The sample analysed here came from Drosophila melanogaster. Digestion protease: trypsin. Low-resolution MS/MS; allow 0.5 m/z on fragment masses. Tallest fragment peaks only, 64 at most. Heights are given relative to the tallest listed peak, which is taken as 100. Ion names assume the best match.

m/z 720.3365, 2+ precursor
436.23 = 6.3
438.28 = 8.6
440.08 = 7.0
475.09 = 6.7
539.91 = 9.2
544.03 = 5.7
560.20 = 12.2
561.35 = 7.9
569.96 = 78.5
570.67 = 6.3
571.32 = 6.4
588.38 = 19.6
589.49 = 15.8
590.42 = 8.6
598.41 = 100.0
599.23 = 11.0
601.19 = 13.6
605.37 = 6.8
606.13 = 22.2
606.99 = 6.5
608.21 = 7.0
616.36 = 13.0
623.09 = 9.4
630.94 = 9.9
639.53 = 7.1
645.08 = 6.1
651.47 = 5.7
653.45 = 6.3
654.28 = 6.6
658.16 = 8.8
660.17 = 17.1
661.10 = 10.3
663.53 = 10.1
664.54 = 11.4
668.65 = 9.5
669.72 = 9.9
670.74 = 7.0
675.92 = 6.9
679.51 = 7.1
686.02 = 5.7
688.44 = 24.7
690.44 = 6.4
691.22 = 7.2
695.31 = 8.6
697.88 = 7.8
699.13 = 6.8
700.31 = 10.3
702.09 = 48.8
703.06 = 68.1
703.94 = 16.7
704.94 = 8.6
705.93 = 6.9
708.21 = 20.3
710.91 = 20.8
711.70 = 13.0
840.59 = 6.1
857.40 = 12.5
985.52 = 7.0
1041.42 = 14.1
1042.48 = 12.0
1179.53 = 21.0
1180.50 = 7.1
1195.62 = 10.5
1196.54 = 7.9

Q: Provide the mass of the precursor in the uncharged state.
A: Computed: 1438.658 Da. Method: (m/z − 1.00728) × 2.

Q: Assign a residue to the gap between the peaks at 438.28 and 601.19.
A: Delta = 162.91; match: tyrosine (Y) (residue mass 163.06).

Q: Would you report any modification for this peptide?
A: Yes. Modification entry: oxidation on M12.

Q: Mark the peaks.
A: y4 at 438.28; y5 +Y at 601.19; y8 +ANA at 857.40; y10 +PS at 1041.42; y11(2+) +P at 569.96; y12 +G at 1195.62; y12(2+) at 598.41; b10-NH3 at 985.52; y12 isotope at 1196.54

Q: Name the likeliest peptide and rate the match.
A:
1. LMGPPSANAYSM[Oxidation]GK [99%]

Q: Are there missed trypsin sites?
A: There are none.

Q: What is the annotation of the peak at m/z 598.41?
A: m/z: 598.41 | Ion: y12(2+) | Description: the last 12 residues (GPPSANAYSMGK), charge 2+